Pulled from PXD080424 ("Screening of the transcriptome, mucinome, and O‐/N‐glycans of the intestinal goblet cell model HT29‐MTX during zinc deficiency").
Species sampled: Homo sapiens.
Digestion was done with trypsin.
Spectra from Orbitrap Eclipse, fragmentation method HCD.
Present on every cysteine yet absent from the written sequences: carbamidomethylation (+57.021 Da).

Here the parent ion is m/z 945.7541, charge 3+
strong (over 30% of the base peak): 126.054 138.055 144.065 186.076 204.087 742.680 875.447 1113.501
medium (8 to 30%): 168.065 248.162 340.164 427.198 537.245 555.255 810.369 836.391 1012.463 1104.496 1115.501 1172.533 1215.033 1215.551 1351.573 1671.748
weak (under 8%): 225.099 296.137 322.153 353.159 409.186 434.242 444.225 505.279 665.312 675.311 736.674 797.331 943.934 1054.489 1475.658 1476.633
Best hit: TTHSQPVTSDCHPLCAWTK, carrying O-linked sugar of composition HexNAc3 (+609.238 Da) at an undetermined site (fairly confident)
Neutral mass: 2834.240 Da
Fragment annotation: y(2) 248.162, y(3) 434.242, y(4) 505.279, y(5) 665.312, y(7) 875.447, y(9) 1172.533, y(12) 1475.658, y(14)²⁺ 836.391, y(16)²⁺ 943.934, y(17)²⁺ 1012.463, y(17)³⁺ 675.311, b(3) 340.164, b(4) 427.198, b(5) 555.255, b(10) 1054.489, b(12) 1351.573, b(3)-H2O 322.153, b(4)-H2O 409.186, b(5)-H2O 537.245, oxonium HexNAc fragment 138.055, oxonium HexNAc fragment 144.065, oxonium HexNAc-2H2O 168.065, oxonium HexNAc-H2O 186.076, oxonium HexNAc 204.087, Y0³⁺ 742.680, Y1³⁺ 810.369, Y0²⁺ 1113.501, internal HS 225.099, internal HSQ 353.159